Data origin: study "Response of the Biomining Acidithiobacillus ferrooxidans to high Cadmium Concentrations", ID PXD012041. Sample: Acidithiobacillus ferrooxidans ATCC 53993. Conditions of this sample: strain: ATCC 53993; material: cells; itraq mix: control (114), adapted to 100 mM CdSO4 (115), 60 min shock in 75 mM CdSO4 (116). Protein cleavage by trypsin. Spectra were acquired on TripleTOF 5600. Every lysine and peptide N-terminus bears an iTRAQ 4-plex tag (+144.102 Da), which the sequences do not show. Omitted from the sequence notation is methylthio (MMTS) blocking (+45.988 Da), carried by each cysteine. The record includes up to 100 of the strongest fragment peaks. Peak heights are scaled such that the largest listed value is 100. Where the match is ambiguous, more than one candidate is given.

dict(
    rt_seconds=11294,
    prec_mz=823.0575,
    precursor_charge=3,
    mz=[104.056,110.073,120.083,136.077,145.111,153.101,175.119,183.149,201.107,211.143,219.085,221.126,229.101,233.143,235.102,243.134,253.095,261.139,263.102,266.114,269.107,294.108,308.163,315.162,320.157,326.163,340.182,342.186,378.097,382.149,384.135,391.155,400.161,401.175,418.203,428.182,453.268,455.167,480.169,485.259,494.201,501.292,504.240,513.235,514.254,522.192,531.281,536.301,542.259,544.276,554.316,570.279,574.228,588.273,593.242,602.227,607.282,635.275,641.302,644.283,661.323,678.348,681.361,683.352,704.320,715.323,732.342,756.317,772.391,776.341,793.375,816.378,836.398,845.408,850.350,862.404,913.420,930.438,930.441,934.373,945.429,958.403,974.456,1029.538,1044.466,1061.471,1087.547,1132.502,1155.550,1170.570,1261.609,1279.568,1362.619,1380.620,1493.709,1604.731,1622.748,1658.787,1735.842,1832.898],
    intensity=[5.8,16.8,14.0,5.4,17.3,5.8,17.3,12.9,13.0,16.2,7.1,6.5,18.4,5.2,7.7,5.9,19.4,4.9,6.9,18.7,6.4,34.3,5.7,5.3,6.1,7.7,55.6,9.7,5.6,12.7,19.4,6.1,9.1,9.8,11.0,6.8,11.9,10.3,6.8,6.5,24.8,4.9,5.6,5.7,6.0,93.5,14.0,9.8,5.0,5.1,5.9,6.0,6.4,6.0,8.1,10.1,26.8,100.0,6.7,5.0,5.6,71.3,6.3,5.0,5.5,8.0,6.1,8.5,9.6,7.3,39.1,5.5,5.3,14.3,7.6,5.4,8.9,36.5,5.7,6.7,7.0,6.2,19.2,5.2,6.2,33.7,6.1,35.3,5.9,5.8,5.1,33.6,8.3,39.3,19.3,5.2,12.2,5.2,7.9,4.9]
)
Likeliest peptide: CPMIPLEITFAMHDFIQDR (almost certain)
Molecular formula: C107[13C]3H171N26[15N]O29S4 | Theoretical neutral mass: 2466.1690 Da | Error: -7.4 ppm | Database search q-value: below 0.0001 | Neutral mass: 2466.151 Da | Order not shown by the fragments: Q17-D18
Peak labels: 104.06 = imm M, 110.07 = imm H, 120.08 = imm F, 175.12 = y1, 183.15 = IP-CO internal, 211.14 = IP internal, 263.10 = DF internal, 266.11 = a1, 294.11 = b1, 320.16 = TFA internal, 340.18 = PLE internal, 391.16 = b2, 400.16 = HDF internal, 401.18 = y3-NH3, 418.20 = y3, 453.27 = IPLE internal, 455.17 = AMHD internal, 494.20 = a3, 504.24 = DFIQ internal, 514.25 = y4-NH3, 522.19 = b3, 531.28 = y4, 554.32 = PLEIT internal, 607.28 = a4, 635.28 = b4, 661.32 = y5-NH3, 678.35 = y5, 681.36 = PMIPLE internal, 732.34 = b5, 776.34 = y6-NH3, 793.38 = y6, 845.41 = b6, 913.42 = y7-NH3, 930.44 = y7, 974.46 = b7, 1044.47 = y8-NH3, 1061.47 = y8, 1087.55 = b8, 1132.50 = y9, 1170.57 = b9-H2O, 1279.57 = y10, 1362.62 = y11-H2O, 1380.62 = y11, 1493.71 = y12, 1604.73 = y13-H2O, 1622.75 = y13, 1735.84 = y14, 1832.90 = y15